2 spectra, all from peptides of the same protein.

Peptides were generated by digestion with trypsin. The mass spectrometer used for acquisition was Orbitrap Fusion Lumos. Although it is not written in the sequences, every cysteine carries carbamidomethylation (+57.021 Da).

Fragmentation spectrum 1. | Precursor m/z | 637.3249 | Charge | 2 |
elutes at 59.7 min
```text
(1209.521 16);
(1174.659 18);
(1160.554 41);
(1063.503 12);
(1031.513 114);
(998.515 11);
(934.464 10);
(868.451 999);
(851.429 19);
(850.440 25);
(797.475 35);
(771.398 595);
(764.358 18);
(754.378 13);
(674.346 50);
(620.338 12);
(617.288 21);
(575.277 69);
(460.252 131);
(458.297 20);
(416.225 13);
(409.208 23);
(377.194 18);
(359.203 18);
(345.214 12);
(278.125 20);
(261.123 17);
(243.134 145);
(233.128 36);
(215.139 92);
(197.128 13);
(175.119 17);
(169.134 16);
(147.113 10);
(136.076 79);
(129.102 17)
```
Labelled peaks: y8 (868.45); y7 (771.40); b2 (243.13); y4 (460.25); y9 (1031.51); a2 (215.14); Imm-Y (136.08); y5 (575.28); y6 (674.35); y10 (1160.55); int YP-CO (233.13); y8-H2O (850.44); int PPVD (409.21); y8-NH3 (851.43); y3 (359.20); y7-H2O++ (377.19); int YP (261.12); y1 (175.12); int PV-CO (169.13); y7-NH3 (754.38); int PV (197.13)
Likeliest peptide: LEYPPVDTPSR
Posterior probability: 0.99

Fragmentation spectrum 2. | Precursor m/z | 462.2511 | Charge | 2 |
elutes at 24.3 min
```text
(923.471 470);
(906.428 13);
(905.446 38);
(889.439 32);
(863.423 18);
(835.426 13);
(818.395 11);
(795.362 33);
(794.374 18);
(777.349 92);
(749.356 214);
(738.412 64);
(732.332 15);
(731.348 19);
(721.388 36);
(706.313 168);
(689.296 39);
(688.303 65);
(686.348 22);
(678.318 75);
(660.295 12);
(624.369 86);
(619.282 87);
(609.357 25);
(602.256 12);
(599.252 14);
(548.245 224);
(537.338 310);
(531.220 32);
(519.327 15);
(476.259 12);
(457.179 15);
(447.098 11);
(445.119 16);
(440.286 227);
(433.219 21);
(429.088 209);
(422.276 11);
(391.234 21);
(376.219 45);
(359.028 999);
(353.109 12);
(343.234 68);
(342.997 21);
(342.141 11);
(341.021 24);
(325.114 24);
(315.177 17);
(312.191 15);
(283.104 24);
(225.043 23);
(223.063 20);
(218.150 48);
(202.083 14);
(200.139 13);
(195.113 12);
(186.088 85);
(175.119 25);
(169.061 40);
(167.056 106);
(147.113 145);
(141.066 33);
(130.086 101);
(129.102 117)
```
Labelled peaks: y5 (537.34); y4 (440.29); y1 (147.11); y1-H2O (129.10); y1-NH3 (130.09); y6 (624.37); b2 (186.09); b7 (678.32); y3 (343.23); y7 (738.41); b2-NH3 (169.06); y7-NH3 (721.39); b3-NH3 (283.10); int PPPV (391.23); y8-NH3 (835.43); y4-H2O (422.28)
Likeliest peptide: ANNSPPPVK
Posterior probability: 0.99

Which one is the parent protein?
Ropporin-1-like protein (g.24510, A0A1B6FFD7, Cuerna arida).

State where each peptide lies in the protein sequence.
ANNSPPPVK (51-59), LEYPPVDTPSR (62-72).

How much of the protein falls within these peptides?
In residues: 20 of 337, or 6%.